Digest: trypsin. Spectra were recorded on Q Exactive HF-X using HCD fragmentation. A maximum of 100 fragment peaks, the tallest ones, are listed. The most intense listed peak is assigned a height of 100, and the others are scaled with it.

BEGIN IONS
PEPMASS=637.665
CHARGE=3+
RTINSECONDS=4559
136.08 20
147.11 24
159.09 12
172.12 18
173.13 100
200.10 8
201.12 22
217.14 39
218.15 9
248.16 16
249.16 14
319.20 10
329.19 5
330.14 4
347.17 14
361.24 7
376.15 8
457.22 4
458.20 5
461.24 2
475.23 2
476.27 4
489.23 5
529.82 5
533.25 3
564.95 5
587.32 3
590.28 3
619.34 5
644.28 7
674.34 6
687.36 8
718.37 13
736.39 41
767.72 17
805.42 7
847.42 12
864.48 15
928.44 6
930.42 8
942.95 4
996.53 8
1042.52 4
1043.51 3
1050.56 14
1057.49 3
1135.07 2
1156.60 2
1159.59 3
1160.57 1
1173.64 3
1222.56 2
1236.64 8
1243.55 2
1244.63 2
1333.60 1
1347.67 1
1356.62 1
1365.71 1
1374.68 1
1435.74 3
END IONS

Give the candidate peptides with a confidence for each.
SLQFAQWWKPYDITK, 99%

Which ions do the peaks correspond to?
[(173.13, "a2"), (736.39, "y6"), (147.11, "y1"), (201.12, "b2"), (136.08, "immonium Y"), (248.16, "y2"), (864.48, "y7"), (347.17, "int(QFA)"), (1050.56, "y8"), (847.42, "y13-17^2"), (159.09, "immonium W"), (1236.64, "y9"), (200.10, "int(AQ)"), (376.15, "int(PYD)"), (361.24, "y3"), (674.34, "y10-17^2"), (489.23, "int(PYDI)"), (329.19, "b3"), (476.27, "y4"), (533.25, "int(FAQW)"), (475.23, "int(QFAQ)"), (1347.67, "y10-17")]

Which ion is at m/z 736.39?
Peak at m/z 736.39, assigned y6: the last 6 residues (PYDITK), charge 1+.

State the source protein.
CWF19-like protein 2 (Cwf19l2, Q8BG79), residues 869 to 883.

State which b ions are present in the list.
b2 and b3.

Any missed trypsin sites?
No missed cleavages.